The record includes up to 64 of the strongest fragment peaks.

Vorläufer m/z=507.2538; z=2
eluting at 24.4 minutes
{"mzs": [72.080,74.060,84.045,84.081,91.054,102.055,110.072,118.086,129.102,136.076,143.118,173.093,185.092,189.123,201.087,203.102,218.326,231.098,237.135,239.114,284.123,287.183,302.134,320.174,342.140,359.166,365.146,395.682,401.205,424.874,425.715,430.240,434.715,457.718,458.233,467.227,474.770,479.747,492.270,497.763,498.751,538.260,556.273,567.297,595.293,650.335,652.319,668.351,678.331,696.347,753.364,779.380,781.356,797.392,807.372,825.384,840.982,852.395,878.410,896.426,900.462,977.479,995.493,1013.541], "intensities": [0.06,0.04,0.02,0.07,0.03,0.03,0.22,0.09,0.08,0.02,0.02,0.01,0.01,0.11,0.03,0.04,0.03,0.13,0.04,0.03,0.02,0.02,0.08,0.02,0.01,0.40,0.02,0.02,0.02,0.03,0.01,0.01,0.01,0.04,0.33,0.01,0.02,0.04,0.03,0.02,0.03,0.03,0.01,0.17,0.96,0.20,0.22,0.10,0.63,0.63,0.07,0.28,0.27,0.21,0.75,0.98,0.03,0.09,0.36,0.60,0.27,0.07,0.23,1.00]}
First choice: RSDVHTEAV - near certain
PTMs: none | Precursor error: -0.7 ppm | Share of listed intensity explained: 68% | Cleavages seen: 6 of 8 | Order not fixed by the main ion series: R1-D3
Explained peaks: 72.080 = imm. V, 74.060 = imm. T, 84.045 = imm. E-H2O, 102.055 = imm. E, 110.072 = imm. H, 118.086 = y1, 173.093 = internal EA-CO, 189.123 = y2, 201.087 = internal EA, 203.102 = internal TE-CO, 231.098 = internal TE, 237.135 = internal VH, 239.114 = internal HT, 284.123 = internal SDV-H2O, 302.134 = internal SDV, 342.140 = b3-NH3, 359.166 = b3, 401.205 = y4-H2O, 430.240 = a4, 458.233 = b4, 467.227 = internal VHTE, 538.260 = y5-H2O, 556.273 = y5, 567.297 = a5, 595.293 = b5, 668.351 = a6, 678.331 = b6-H2O, 696.347 = b6, 797.392 = a7, 807.372 = b7-H2O, 825.384 = b7, 878.410 = b8-H2O, 896.426 = b8

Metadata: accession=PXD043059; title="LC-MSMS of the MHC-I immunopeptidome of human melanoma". Sample species: Homo sapiens. Experimental condition: extract: MHC class I immunoprecipitated peptides. Digestion enzyme: none used. Acquired on orbitrap.